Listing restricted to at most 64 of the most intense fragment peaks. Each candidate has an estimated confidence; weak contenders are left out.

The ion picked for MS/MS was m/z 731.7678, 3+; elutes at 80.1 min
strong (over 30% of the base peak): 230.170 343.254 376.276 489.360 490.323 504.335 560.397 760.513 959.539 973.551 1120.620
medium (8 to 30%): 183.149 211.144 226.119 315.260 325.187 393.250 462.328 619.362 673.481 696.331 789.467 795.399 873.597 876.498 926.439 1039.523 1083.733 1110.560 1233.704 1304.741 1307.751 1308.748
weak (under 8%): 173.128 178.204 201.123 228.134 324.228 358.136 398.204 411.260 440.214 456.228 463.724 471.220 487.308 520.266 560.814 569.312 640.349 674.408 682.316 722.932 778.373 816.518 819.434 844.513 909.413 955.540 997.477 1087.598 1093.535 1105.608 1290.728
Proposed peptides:
1. INQDPQVMLAPLISIALK(tmt): 0.99
Modified residues: a TMT 6/10/11-plex tag on K18; Formula: C97[13C]4H174N23[15N]O27S; Calculated monoisotopic mass: 2192.2806 Da; Precursor mass error: +0.5 ppm; Explained intensity: 46%; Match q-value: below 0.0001; Protein match: Phosphoglucomutase-1 (Pgm1, Q9D0F9); Residues: 528-545; Residues the ladder does not order: I1-N2, Q3-D4, P5-Q6, P11-L12
Matched peaks:
b(2)	228.134
tag ion	230.170
internal PLI	324.228
internal PQV	325.187
internal NQD	358.136
y(1)	376.276
internal PLIS	411.260
internal DPQV	440.214
internal PQVM	456.228
b(4)	471.220
y(2)	489.360
y(3)	560.397
internal PQVML	569.312
internal PQVMLA	640.349
y(4)	673.481
b(6)	696.331
y(5)	760.513
b(7)-NH3	778.373
b(7)	795.399
y(6)	873.597
b(8)-NH3	909.413
b(8)	926.439
b(9)	1039.523
y(8)	1083.733
b(10)-NH3	1093.535
b(10)	1110.560

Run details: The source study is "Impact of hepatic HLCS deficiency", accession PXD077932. organism=Mus musculus. Sample details: run type: fraction series; material: liver; genotype: Hlcs floxed; time: 24 h fasted; tmt mix: eGFP-injected control and iCre-injected Hlcs liver knockout; fraction: 12. Cleaved with trypsin. Acquisition details: instrument Orbitrap Fusion Lumos, fragmentation HCD.